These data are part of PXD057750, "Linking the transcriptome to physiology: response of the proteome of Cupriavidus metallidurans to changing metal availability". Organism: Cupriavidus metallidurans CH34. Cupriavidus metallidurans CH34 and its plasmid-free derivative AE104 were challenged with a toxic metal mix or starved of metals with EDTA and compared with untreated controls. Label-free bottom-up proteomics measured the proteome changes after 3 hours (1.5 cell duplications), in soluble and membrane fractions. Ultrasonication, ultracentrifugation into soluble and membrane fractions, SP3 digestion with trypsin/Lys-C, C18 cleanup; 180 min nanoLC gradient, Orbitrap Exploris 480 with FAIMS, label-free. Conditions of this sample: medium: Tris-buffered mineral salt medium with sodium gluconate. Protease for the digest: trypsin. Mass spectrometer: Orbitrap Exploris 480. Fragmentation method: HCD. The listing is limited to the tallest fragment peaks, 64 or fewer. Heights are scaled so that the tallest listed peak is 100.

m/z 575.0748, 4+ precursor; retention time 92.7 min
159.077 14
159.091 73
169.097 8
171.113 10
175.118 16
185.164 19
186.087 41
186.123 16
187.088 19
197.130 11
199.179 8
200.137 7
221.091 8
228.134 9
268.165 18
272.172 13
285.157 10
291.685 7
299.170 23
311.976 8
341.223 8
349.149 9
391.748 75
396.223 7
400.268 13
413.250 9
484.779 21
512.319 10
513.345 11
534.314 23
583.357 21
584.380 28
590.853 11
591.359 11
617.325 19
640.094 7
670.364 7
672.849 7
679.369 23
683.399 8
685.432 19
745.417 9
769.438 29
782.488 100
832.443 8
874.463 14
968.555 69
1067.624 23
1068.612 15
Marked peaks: immonium W (159.091), int VA (171.113), y1 (175.118), int GQ (186.087), int YG (221.091), int AGV (228.134), b2-NH3 (268.165), y2 (272.172), int GQL (299.170), int YGQ (349.149), y7++ (391.748), b4-NH3 (396.223), y3 (400.268), b4 (413.250), y9++ (484.779), b5 (512.319), y4 (513.345), y10++ (534.314), b6 (583.357), y5 (584.380), y11++ (590.853), y11++ iso1 (591.359), y13++ (683.399), y6 (685.432), b7 (769.438), y7 (782.488), y9 (968.555), y10 (1067.624)
Best hit: VK[+57.0215]AGVAWYGQLVGEPTALKPR (45%); alternatively [+57.0215]-VKAGVAWYGQLVGEPTALKPR (25%)
The fragments leave the site open.
Neutral mass: 2296.270 Da